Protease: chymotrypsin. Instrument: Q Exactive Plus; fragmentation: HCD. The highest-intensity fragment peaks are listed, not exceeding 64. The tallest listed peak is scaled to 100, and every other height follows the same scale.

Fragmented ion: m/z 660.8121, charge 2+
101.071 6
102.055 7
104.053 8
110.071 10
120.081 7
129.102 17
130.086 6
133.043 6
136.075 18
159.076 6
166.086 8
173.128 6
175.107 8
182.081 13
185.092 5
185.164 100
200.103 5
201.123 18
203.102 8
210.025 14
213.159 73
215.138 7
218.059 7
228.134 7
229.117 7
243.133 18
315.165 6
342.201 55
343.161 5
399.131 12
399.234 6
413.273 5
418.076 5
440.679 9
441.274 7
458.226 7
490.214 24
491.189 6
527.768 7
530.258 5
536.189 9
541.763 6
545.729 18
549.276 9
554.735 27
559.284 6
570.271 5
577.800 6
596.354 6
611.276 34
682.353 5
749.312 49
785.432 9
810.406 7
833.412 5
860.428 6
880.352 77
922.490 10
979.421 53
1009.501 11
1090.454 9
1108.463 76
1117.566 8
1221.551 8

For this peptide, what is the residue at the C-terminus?
Y, tyrosine.

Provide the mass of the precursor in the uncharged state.
M = (m/z − 1.00728) × 2 = 1319.610 Da.

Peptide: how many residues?
11 amino acid residues.

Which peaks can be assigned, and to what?
y1 +Y at 182.08, y3 +C(cam)G at 399.13, y4 +H at 536.19, y6 +GR at 749.31, y7 +M at 880.35, y7^2 at 440.68, y8 +V at 979.42, y8^2 at 490.21, y9 +E at 1108.46, y9^2 at 554.74, y10 +L at 1221.55, y10^2 at 611.28, b2 +VL at 213.16, b3 +E at 342.20, b4 +V at 441.27, b7 +MGR at 785.43, b8 +H at 922.49, b9^2 +C(cam) at 541.76, b10^2 +G at 570.27, y9-H2O at 1090.45, y9-H2O^2 at 545.73, a2 at 185.16, a4 at 413.27, internal EV-CO at 201.12, internal LE-CO at 215.14, internal C(cam)G at 218.06, internal EV at 229.12, internal LE at 243.13, immonium E at 102.06, immonium M at 104.05, immonium H at 110.07, immonium C(cam) at 133.04, immonium Y at 136.08

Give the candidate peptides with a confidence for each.
VLEVMGRHC(cam)GY (0.99)

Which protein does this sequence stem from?
ATP-dependent 6-phosphofructokinase, liver type (PFKL, P17858), residues 204 to 214; the same sequence is also encoded elsewhere (other genes: 2).

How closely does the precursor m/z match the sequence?
theoretical_mz=660.8130; error=-1.4 ppm.

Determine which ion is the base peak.
Assignment for m/z 185.164: a2, i.e. the first 2 residues (VL), charge 1+, minus CO.